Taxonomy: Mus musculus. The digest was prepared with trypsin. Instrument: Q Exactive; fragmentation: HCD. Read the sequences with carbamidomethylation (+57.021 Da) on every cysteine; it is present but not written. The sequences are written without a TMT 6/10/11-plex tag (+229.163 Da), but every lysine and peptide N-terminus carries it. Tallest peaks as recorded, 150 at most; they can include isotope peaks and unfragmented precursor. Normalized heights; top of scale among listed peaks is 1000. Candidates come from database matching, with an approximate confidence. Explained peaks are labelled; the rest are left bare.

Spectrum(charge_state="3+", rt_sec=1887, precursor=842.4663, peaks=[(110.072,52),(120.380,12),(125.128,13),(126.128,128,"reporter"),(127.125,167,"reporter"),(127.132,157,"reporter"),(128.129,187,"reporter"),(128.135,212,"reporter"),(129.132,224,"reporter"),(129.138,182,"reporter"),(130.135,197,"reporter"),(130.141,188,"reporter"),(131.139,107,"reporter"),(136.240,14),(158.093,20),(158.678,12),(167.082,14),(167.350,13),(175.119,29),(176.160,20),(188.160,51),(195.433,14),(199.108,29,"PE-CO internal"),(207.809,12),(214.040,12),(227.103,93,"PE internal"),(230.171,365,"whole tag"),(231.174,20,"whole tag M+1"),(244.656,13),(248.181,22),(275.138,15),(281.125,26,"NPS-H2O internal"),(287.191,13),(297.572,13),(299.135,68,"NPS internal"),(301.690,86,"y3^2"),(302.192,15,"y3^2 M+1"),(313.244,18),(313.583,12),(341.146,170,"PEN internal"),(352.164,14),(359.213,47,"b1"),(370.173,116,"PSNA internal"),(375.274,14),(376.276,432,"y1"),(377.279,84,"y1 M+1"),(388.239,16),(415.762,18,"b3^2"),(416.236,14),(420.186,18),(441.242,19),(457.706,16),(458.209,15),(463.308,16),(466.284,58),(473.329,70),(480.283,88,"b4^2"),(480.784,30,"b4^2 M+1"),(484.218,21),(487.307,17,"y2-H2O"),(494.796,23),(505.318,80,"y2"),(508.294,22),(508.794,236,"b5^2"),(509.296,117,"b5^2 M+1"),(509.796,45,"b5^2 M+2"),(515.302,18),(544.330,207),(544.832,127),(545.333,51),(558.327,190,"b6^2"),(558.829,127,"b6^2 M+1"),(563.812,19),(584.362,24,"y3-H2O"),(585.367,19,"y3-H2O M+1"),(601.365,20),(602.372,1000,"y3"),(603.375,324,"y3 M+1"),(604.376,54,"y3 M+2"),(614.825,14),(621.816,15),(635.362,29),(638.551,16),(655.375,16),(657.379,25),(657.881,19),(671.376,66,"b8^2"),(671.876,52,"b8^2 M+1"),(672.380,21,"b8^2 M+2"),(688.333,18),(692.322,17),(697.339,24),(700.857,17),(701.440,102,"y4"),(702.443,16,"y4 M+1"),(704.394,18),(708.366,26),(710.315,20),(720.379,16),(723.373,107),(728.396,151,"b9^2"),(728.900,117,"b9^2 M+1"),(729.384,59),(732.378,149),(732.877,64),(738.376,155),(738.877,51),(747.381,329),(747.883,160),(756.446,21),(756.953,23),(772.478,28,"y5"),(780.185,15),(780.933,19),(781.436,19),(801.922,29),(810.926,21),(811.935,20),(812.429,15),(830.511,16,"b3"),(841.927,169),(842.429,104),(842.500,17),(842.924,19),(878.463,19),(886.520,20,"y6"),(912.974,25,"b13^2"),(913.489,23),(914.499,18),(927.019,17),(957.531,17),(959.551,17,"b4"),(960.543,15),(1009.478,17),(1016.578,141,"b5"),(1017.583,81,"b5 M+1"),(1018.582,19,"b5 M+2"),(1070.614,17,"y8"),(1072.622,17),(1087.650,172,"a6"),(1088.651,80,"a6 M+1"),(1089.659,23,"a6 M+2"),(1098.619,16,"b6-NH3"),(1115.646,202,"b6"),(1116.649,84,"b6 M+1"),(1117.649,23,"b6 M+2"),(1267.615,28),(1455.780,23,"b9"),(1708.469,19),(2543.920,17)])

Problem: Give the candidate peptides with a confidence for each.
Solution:
* EKNEGVPENPSNAVPEK - 0.99

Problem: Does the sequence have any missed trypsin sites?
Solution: Yes, 1: after K2.

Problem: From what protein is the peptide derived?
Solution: Small ribosomal subunit protein uS15m (Mrps15, Q9DC71), residues 238 to 254.

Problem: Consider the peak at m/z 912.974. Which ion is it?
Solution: The identity of the m/z 912.974 peak is b13^2: the first 13 residues (EKNEGVPENPSNA), charge 2+.

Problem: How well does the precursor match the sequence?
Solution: Error in ppm: +1.1 (calculated m/z 842.4653).